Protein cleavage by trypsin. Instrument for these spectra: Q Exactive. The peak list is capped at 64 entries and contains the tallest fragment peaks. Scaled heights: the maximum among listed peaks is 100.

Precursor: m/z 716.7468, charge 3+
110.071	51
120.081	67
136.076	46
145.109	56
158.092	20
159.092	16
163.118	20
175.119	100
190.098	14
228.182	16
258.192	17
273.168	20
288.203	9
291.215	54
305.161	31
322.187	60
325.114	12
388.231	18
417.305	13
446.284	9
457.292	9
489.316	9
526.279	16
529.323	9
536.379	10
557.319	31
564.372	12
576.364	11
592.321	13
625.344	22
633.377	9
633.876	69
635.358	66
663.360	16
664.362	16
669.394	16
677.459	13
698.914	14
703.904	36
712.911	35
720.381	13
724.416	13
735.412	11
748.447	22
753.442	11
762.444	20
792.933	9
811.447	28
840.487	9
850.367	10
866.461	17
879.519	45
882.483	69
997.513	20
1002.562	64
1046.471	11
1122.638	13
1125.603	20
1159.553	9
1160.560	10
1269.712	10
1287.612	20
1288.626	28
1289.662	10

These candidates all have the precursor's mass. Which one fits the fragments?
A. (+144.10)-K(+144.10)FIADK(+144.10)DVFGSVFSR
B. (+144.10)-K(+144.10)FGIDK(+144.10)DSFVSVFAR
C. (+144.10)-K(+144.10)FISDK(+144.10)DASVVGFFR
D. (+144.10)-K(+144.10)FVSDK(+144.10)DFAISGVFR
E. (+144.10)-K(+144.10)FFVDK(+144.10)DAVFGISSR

C
Matched b and y fragment ions: 6 for A, 5 for B, 22 for C, 6 for D and 5 for E.

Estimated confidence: very strong, 99%
Identified fragments:
  120.081 imm(F)
  145.109 intact tag
  158.092 y1-NH3
  175.119 y1
  305.161 y2-NH3
  322.187 y2
  388.231 internal-DK(+144.10)
  417.305 b1
  526.279 y4
  536.379 a2
  564.372 b2
  576.364 b6 2+
  625.344 y5
  633.876 b7 2+
  635.358 y10 2+
  669.394 b8 2+
  677.459 b3
  703.904 b9-H2O 2+
  712.911 b9 2+
  724.416 y6
  753.442 b10-H2O 2+
  762.444 b10 2+
  792.933 y13 2+
  811.447 y7
  840.487 b12 2+
  866.461 y14 2+
  879.519 b5
  882.483 y8
  997.513 y9
  1269.712 y10